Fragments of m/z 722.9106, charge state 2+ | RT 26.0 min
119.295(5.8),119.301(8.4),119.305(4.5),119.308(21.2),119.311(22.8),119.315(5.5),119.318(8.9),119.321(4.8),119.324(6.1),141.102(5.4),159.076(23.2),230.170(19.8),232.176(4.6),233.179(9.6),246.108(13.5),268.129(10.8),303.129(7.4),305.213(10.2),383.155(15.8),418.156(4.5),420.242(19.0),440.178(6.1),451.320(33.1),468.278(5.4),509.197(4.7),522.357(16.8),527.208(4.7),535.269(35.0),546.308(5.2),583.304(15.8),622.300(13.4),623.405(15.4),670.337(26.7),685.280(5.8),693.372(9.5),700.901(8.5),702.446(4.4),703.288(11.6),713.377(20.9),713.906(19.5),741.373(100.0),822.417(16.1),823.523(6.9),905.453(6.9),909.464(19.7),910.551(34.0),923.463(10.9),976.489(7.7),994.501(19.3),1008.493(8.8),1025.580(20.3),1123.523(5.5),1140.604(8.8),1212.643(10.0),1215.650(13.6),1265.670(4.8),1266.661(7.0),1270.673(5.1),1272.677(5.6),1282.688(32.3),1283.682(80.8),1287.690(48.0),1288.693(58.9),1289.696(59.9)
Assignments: 451.320 -> y1+ +K(tmtpro), 522.357 -> y2+ +A, 623.405 -> y3+ +T, 823.523 -> y5+ +VT, 910.551 -> y6+ +S, 1025.580 -> y7+ +D, 420.242 -> b1+ +(tmtpro)-D, 535.269 -> b2+ +D, 622.300 -> b3+ +S, 822.417 -> b5+ +VT, 923.463 -> b6+ +T, 994.501 -> b7+ +A, 905.453 -> b6-H2O+, 976.489 -> b7-H2O+, 713.906 -> prec-H2O++, 305.213 -> cleaved tag
Peptide: (tmtpro)-DDSVTTAK(tmtpro)
Reliability: 99%
Other contenders: none close
Mods: a TMTpro tag on the N-terminus and a TMTpro tag on K8 | Calculated monoisotopic mass: 1443.8066 Da | Backbone bonds with an ion: 6 of 7 | From protein: Receptor-type tyrosine-protein phosphatase zeta (Ptprz1, B9EKR1) | Stretches of unproven order: V4-T5

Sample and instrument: The sample was prepared from Mus musculus. Proximity biotinylation with an Arl13b-TurboID knock-in mouse was used to map the proteome of primary cilia in brain and compare it with kidney cilia. Streptavidin-enriched biotinylated proteins from TurboID and control tissues were quantified by multiplexed TMTpro proteomics after high-pH fractionation. Recorded for this sample: extract: streptavidin-enriched biotinylated proteins. Enzyme: trypsin. Fragmented by HCD.